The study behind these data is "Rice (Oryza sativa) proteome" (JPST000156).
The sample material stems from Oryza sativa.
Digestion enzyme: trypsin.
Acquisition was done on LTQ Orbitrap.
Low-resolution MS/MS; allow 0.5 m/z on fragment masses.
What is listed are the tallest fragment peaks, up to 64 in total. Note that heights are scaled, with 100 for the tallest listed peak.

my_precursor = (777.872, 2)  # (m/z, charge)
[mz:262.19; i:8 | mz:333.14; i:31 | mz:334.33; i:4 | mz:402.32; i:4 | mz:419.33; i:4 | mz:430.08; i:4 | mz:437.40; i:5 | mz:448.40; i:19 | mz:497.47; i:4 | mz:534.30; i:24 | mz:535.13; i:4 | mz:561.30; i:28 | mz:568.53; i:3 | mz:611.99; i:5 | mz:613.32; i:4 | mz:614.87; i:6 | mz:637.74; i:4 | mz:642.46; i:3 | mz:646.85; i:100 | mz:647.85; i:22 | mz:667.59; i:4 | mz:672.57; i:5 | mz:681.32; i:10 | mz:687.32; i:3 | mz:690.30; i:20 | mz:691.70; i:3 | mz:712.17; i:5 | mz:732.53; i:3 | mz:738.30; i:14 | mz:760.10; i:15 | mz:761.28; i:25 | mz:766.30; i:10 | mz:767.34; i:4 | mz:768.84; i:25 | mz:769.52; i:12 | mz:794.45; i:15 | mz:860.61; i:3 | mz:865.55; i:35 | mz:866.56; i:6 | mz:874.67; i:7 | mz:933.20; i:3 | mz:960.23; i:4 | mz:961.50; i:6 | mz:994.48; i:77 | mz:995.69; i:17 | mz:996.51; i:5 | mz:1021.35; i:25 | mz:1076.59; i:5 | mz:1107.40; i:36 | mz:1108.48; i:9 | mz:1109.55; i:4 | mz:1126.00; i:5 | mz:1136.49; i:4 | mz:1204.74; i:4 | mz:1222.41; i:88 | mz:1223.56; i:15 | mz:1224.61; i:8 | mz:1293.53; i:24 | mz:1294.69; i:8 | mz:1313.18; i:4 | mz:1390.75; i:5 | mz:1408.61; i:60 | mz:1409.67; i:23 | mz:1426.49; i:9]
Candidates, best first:
#1 FDRDFIAELDADK	99%
Modified residues: none | Formula: C69H103N17O24 | Share of listed intensity explained: 77% | Bonds covered: 11 of 12 | From protein: SKP1-like protein (OJ1339_F05.112, A3BMD3) | Organism: Oryza sativa | Residues whose order the peaks leave open: F1-D2
Fragment matches:
[mz:262.19; i:8; ion:y_2 | mz:333.14; i:31; ion:y_3 | mz:334.33; i:4; ion:n/a | mz:402.32; i:4; ion:b_3-17 | mz:419.33; i:4; ion:b_3 | mz:430.08; i:4; ion:y_4-18 | mz:437.40; i:5; ion:n/a | mz:448.40; i:19; ion:y_4 | mz:497.47; i:4; ion:n/a | mz:534.30; i:24; ion:b_4 | mz:535.13; i:4; ion:b_4 isotope | mz:561.30; i:28; ion:y_5 | mz:568.53; i:3; ion:n/a | mz:611.99; i:5; ion:n/a | mz:613.32; i:4; ion:n/a | mz:614.87; i:6; ion:n/a | mz:637.74; i:4; ion:n/a | mz:642.46; i:3; ion:n/a | mz:646.85; i:100; ion:y_11^2 | mz:647.85; i:22; ion:n/a | mz:667.59; i:4; ion:n/a | mz:672.57; i:5; ion:n/a | mz:681.32; i:10; ion:b_5 | mz:687.32; i:3; ion:n/a | mz:690.30; i:20; ion:y_6 | mz:691.70; i:3; ion:n/a | mz:712.17; i:5; ion:n/a | mz:732.53; i:3; ion:n/a | mz:738.30; i:14; ion:n/a | mz:760.10; i:15; ion:n/a | mz:761.28; i:25; ion:y_7 | mz:766.30; i:10; ion:a_6 | mz:767.34; i:4; ion:n/a | mz:768.84; i:25; ion:p-18^2 | mz:769.52; i:12; ion:n/a | mz:794.45; i:15; ion:b_6 | mz:860.61; i:3; ion:n/a | mz:865.55; i:35; ion:b_7 | mz:866.56; i:6; ion:b_7 isotope | mz:874.67; i:7; ion:n/a | mz:933.20; i:3; ion:n/a | mz:960.23; i:4; ion:n/a | mz:961.50; i:6; ion:n/a | mz:994.48; i:77; ion:b_8 | mz:995.69; i:17; ion:n/a | mz:996.51; i:5; ion:n/a | mz:1021.35; i:25; ion:y_9 | mz:1076.59; i:5; ion:n/a | mz:1107.40; i:36; ion:b_9 | mz:1108.48; i:9; ion:b_9 isotope | mz:1109.55; i:4; ion:n/a | mz:1126.00; i:5; ion:n/a | mz:1136.49; i:4; ion:y_10 | mz:1204.74; i:4; ion:n/a | mz:1222.41; i:88; ion:b_10 | mz:1223.56; i:15; ion:b_10 isotope | mz:1224.61; i:8; ion:n/a | mz:1293.53; i:24; ion:b_11 | mz:1294.69; i:8; ion:b_11 isotope | mz:1313.18; i:4; ion:n/a | mz:1390.75; i:5; ion:n/a | mz:1408.61; i:60; ion:b_12 | mz:1409.67; i:23; ion:b_12 isotope | mz:1426.49; i:9; ion:n/a]